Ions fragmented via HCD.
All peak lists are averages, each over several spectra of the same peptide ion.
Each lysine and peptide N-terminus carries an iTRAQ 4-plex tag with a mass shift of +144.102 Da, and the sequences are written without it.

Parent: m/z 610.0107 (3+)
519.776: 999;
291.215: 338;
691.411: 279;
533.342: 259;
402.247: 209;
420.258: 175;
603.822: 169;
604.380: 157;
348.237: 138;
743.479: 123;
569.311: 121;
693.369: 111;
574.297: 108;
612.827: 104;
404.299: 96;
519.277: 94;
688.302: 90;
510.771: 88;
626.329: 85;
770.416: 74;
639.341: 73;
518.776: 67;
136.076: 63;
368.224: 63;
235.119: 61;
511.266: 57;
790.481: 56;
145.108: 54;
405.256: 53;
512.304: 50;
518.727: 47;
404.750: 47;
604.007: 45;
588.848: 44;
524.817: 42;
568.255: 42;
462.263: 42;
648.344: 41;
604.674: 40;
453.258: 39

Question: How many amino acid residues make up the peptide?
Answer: 13 residues long.

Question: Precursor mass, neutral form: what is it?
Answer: Mass (neutral) 1827.010 Da, computed as (m/z − 1.00728) × 3.

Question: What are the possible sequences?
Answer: GKFNTSDVSAIEK
Confidence in the match: confident

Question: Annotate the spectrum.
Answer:
291.215	y1
420.258	y2
533.342	y3
604.380	y4
691.411	y5
790.481	y6
453.258	y7 2+
368.224	b4 2+
462.263	b6 2+
519.776	b7 2+
569.311	b8 2+
612.827	b9 2+
648.344	b10 2+
402.247	y2-H2O
510.771	b7-H2O 2+
511.266	b7-NH3 2+
603.822	b9-H2O 2+
639.341	b10-H2O 2+
604.007	p-H2O 3+
145.108	whole tag